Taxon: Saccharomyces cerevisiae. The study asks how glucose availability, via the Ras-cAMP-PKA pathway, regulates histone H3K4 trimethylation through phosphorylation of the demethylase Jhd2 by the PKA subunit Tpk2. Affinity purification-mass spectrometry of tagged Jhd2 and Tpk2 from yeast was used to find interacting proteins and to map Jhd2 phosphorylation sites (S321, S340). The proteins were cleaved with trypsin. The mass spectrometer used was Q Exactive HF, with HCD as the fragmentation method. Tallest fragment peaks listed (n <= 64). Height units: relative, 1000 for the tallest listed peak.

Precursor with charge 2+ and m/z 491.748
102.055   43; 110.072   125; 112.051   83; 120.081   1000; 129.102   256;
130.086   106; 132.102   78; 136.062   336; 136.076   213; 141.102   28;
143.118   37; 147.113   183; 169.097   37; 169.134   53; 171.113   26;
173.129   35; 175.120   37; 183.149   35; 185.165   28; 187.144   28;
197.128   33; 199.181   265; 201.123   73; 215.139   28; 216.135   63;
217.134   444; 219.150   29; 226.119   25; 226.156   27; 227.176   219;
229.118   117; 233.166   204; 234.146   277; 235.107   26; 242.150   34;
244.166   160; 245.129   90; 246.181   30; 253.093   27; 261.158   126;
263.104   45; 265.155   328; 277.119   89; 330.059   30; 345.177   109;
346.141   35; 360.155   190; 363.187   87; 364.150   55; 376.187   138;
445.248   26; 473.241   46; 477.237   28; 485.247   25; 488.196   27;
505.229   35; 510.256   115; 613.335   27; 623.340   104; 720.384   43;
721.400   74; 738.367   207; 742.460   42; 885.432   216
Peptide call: PFDLFESK (prob. 0.99)
Elemental formula: C47H67N9O14
Share of listed intensity explained: 63%
Bonds covered: 7 of 7
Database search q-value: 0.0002
Neutral mass: 981.481 Da
Residues whose order the peaks leave open: none
Assignments:
102.055   43 <imm(E)>; 110.072   125 <unassigned>; 112.051   83 <unassigned>; 120.081   1000 <imm(F)>; 129.102   256 <y1-H2O>;
130.086   106 <y1-NH3>; 132.102   78 <unassigned>; 136.062   336 <unassigned>; 136.076   213 <unassigned>; 141.102   28 <unassigned>;
143.118   37 <unassigned>; 147.113   183 <y1>; 169.097   37 <unassigned>; 169.134   53 <unassigned>; 171.113   26 <unassigned>;
173.129   35 <unassigned>; 175.120   37 <unassigned>; 183.149   35 <unassigned>; 185.165   28 <unassigned>; 187.144   28 <unassigned>;
197.128   33 <unassigned>; 199.181   265 <unassigned>; 201.123   73 <internal DL-CO>; 215.139   28 <unassigned>; 216.135   63 <y2-H2O>;
217.134   444 <a2>; 219.150   29 <unassigned>; 226.119   25 <unassigned>; 226.156   27 <unassigned>; 227.176   219 <unassigned>;
229.118   117 <internal DL>; 233.166   204 <internal LF-CO>; 234.146   277 <y2>; 235.107   26 <internal FD-CO>; 242.150   34 <unassigned>;
244.166   160 <unassigned>; 245.129   90 <b2>; 246.181   30 <unassigned>; 253.093   27 <unassigned>; 261.158   126 <internal LF>;
263.104   45 <internal FD>; 265.155   328 <unassigned>; 277.119   89 <internal FE>; 330.059   30 <unassigned>; 345.177   109 <y3-H2O>;
346.141   35 <internal FES-H2O>; 360.155   190 <b3>; 363.187   87 <y3>; 364.150   55 <internal FES>; 376.187   138 <internal FDL>;
445.248   26 <a4>; 473.241   46 <b4>; 477.237   28 <internal LFES>; 485.247   25 <unassigned>; 488.196   27 <unassigned>;
505.229   35 <internal DLFE>; 510.256   115 <y4>; 613.335   27 <unassigned>; 623.340   104 <y5>; 720.384   43 <unassigned>;
721.400   74 <unassigned>; 738.367   207 <y6>; 742.460   42 <unassigned>; 885.432   216 <y7>